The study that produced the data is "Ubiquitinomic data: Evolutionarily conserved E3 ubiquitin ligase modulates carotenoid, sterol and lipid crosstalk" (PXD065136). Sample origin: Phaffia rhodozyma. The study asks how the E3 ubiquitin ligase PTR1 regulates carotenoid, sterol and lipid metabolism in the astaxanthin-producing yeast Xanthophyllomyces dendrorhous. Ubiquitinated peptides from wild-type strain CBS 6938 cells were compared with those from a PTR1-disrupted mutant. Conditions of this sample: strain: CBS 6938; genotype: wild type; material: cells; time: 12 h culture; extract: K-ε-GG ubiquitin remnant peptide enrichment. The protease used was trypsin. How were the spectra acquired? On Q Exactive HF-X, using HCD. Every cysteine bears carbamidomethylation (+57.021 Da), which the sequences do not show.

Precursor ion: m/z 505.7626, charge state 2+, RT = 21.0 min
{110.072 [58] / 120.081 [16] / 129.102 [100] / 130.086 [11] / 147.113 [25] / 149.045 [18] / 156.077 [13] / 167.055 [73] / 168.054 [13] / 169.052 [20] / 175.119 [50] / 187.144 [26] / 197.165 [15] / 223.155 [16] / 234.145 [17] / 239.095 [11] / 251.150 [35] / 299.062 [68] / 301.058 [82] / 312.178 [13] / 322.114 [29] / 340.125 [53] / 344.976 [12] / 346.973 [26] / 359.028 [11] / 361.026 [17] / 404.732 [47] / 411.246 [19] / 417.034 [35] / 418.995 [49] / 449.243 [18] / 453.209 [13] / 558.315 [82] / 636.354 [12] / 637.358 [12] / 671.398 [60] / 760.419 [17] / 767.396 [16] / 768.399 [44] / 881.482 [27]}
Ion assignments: 110.07 imm H | 120.08 imm F | 175.12 y1 | 312.18 y2 | 322.11 b3-H2O | 340.13 b3 | 404.73 y6++ | 411.25 y3 | 453.21 b4 | 558.32 y4 | 671.40 y5
Best hit: SDHLFVHR
Match confidence: almost certain, 99%
Alternative assignments: none close
Modifications: none | Chemical formula: C45H67N15O12 | Precursor mass error: +1.3 ppm | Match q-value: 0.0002 | From protein: Nadh-ubiquinone oxidoreductase 24 kDa mitochondrial (A0A0F7SQK8) | Location: 36-43 | Order not fixed by the main ion series: S1-D2